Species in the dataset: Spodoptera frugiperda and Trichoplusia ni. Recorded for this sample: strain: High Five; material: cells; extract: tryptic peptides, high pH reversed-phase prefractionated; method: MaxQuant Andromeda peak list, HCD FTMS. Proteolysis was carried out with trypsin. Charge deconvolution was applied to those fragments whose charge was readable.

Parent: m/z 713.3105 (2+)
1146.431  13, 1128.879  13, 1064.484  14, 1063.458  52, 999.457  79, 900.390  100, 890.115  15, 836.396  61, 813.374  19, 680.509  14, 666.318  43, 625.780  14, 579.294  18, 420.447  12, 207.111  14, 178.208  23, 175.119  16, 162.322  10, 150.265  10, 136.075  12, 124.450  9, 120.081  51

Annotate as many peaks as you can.
- y8, 900.390
- y9-CH4SO, 999.457
- y8-CH4SO, 836.396
- y9, 1063.458
- imm F, 120.081
- y6, 666.318
- y5, 579.294
- y1, 175.119
- a2, 207.111
- imm Y, 136.075

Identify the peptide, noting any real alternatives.
FSQYSM[Oxidation]SSSVMR, 99%

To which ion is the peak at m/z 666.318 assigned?
The peak at m/z 666.318 belongs to y6, i.e. the last 6 residues (SSSVMR), charge 1+.

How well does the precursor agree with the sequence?
Using the theoretical m/z of 713.3105, one obtains an error of 0.0 ppm.